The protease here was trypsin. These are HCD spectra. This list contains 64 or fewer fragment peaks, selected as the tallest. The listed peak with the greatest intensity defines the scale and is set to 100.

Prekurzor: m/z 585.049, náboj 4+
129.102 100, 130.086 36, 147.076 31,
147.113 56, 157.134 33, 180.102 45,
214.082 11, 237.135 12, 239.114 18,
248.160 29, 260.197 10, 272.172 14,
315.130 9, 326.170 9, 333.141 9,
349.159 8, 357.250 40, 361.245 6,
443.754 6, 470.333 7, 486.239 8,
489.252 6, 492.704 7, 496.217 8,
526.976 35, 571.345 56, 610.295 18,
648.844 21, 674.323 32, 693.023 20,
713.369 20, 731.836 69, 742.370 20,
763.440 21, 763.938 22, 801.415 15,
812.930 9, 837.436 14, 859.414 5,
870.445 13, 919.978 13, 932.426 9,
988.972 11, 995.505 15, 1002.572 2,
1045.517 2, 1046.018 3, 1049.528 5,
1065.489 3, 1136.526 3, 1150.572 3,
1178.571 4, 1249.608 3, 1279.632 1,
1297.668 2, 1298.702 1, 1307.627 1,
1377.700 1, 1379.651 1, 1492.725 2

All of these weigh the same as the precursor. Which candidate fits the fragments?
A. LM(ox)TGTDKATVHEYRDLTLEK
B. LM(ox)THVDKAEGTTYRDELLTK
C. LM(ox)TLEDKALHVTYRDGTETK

It is B, LM(ox)THVDKAEGTTYRDELLTK. b and y ions matched to peaks: 2 for A, 12 for B and 4 for C.

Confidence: very high, 99%
Peak labels:
  129.102 y1-H2O
  147.113 y1
  130.086 y1-NH3
  248.160 y2
  648.844 y11²⁺
  713.369 y12²⁺
  693.023 y18³⁺
  919.978 y16²⁺
  870.445 y15²⁺
  988.972 b17²⁺
  932.426 b16²⁺
  812.930 y14²⁺
  361.245 y3
  1046.018 b18²⁺+i
  1045.517 b18²⁺